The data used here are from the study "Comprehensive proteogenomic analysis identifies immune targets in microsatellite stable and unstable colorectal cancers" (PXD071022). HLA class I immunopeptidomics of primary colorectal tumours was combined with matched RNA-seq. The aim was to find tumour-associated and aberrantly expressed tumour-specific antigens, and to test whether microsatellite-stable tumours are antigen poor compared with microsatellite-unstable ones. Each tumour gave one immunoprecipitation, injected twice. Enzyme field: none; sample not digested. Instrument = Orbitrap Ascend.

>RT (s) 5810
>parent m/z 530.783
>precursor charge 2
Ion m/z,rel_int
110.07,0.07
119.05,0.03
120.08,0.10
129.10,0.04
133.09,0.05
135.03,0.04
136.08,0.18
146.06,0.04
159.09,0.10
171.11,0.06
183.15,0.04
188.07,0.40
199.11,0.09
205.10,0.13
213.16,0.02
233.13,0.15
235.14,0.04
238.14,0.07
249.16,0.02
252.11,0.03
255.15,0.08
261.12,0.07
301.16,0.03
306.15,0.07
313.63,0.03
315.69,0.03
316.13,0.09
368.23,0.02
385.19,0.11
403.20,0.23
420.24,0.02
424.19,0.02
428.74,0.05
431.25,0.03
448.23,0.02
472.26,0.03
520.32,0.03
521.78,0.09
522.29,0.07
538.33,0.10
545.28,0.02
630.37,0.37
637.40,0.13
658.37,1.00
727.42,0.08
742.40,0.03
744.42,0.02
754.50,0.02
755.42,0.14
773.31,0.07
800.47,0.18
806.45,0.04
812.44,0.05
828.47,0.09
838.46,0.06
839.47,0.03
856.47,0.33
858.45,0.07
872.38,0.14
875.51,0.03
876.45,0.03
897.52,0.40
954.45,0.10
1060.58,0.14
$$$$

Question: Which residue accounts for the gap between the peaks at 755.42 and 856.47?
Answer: The step is 101.05; threonine (T) has residue mass 101.05 and matches it.

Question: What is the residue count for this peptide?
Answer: It has 9 residues.

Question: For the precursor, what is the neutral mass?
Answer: First m/z − 1.00728, then × 2: 1059.551 Da.

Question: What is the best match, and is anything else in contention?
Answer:
1. SGRFPLPTW (99%)

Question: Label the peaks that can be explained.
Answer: imm(F) at 120.08, imm(W) at 159.09, y1 at 205.10, b3 at 301.16, y2 at 306.15, y3-H2O at 385.19, y3 at 403.20, a4 at 420.24, b8++ at 428.74, b4 at 448.23, precursor-H2O++ at 521.78, b5 at 545.28, a6 at 630.37, b6 at 658.37, a7 at 727.42, b7 at 755.42, a8 at 828.47, b8-H2O at 838.46, b8 at 856.47
Looks chimeric with: YPYVGILHV, 2+, precursor 530.80. Ions: y2 at 255.15, b2 at 261.12, y3 at 368.23, b3 at 424.19, y5 at 538.33, y6 at 637.40, y7 at 800.47, b7 at 806.45, y8 at 897.52